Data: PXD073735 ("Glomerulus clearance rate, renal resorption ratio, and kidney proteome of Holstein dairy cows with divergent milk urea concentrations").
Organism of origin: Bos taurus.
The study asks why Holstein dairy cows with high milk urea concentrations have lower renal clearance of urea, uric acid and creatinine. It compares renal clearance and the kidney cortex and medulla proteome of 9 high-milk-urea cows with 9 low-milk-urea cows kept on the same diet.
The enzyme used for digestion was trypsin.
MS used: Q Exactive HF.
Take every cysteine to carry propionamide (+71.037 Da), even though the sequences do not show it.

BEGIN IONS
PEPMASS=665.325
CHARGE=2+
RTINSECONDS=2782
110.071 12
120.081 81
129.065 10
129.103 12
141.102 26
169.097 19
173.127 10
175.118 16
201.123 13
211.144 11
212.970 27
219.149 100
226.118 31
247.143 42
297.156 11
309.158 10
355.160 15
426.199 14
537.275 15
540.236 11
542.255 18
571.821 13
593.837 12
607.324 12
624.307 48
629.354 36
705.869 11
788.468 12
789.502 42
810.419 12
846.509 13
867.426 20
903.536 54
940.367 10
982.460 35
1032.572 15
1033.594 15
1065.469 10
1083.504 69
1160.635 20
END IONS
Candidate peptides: {"FVTDGSVSASGFR": "near certain, 99%"}
PTMs: none
Elemental formula: C58H88N16O20
Theoretical neutral mass: 1328.6361 Da
Matched intensity: 49%
Bonds covered: 6 of 12
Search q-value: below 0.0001
From protein: Cubilin (CUBN, F1MKV7)
Measured neutral mass: 1328.635 Da
Identified fragments: 175.118: y1, 537.275: y5, 624.307: y6, 867.426: y9, 982.460: y10, 1083.504: y11, 542.255: y11²⁺, 247.143: b2, 219.149: a2, 173.127: int. VT-CO, 201.123: int. VT, 120.081: imm F